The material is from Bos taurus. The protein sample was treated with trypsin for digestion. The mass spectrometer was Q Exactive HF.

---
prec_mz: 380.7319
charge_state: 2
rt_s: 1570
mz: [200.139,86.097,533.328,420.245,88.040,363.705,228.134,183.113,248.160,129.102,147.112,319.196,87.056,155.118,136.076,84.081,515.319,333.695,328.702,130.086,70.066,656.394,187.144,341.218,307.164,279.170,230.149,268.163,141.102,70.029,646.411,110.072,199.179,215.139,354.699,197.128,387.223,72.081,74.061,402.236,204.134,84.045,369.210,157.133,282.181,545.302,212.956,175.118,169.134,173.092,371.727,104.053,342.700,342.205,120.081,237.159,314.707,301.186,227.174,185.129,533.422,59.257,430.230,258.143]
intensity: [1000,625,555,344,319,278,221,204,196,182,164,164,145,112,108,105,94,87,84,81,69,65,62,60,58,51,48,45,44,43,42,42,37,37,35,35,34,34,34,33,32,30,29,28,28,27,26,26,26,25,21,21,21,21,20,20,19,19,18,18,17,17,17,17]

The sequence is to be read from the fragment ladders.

Charge 2+ and m/z 380.7319 put the neutral mass of the precursor at 759.449 Da.

The y-ion series, read from the C-terminus, with a start of 19.018 (water plus a proton):
y1 147.112: +128.094 = K
y2 248.160: +101.048 = T
y3 319.196: +71.036 = A
y4 420.245: +101.049 = T
y5 533.328: +113.083 = L/I
y6 646.411: +113.083 = L/I
Subtracting the last y ion from MH+: 114.05 = N

Start at 1.007 (a proton) and follow the b series from the N-terminus:
b2 228.134: +227.127 = tentatively A + R, or L/I + N, or Q + V, order unknown
b3 341.218: +113.084 = L/I

Result: NLLTATK, 759.449 Da (calculated). The masses do not tell L from I, so that choice is not read from the ladders.

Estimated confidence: almost certain
Matched peaks: immonium T (74.061), immonium K-NH3 (84.081), immonium L/I (86.097), a1 (87.056), y1-H2O (129.102), y1-NH3 (130.086), y1 (147.112), TA internal (173.092), LT-CO internal (187.144), LT-H2O internal (197.128), LL-CO internal (199.179), a2 (200.139), LT internal (215.139), LL internal (227.174), b2 (228.134), y2-H2O (230.149), y2 (248.160), y3-H2O (301.186), y6-H2O++ (314.707), y3 (319.196), b3 (341.218), prec-H2O++ (371.727), LTAT internal (387.223), y4-H2O (402.236), y4 (420.245), y5-H2O (515.319), y5 (533.328), y6 (646.411)